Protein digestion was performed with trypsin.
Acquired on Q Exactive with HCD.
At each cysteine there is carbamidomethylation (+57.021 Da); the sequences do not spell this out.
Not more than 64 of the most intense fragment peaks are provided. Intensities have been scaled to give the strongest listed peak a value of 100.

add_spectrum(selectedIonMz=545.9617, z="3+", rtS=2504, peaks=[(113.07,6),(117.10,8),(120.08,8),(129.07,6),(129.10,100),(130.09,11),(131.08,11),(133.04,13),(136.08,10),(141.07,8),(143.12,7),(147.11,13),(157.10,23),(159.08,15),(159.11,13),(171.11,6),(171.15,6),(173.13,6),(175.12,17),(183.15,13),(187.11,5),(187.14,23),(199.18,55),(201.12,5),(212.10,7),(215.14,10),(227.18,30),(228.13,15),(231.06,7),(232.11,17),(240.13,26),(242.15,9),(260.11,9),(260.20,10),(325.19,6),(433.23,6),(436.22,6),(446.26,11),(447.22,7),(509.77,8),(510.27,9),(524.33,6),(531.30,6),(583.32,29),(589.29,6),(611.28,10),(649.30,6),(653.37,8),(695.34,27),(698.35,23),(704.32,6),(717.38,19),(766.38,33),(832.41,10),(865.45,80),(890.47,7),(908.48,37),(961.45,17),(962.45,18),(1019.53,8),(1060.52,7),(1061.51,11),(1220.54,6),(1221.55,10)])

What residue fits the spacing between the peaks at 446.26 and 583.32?
The distance between the peaks is 137.06, which fits the residue mass of histidine (H), 137.06.

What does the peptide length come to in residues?
Residues: 15.

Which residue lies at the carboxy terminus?
Lysine, symbol K.

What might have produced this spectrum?
- GTVQTIQPLN(+0.98)HGELK, 0.99

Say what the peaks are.
y1 (147.11); y2 (260.20); y4 (446.26); y5 (583.32); y6 (698.35); y8 (908.48); b2 (159.08); y1-H2O (129.10); y1-NH3 (130.09); y8-H2O (890.47); y9-H2O(2+) (509.77); y9-NH3(2+) (510.27); b2-H2O (141.07); b3-H2O (240.13); a2 (131.08); PLN(+0.98)HGE internal (649.30)

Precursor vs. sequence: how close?
m/z (calc) = 545.9615; error = +0.3 ppm.

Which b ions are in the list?
b2.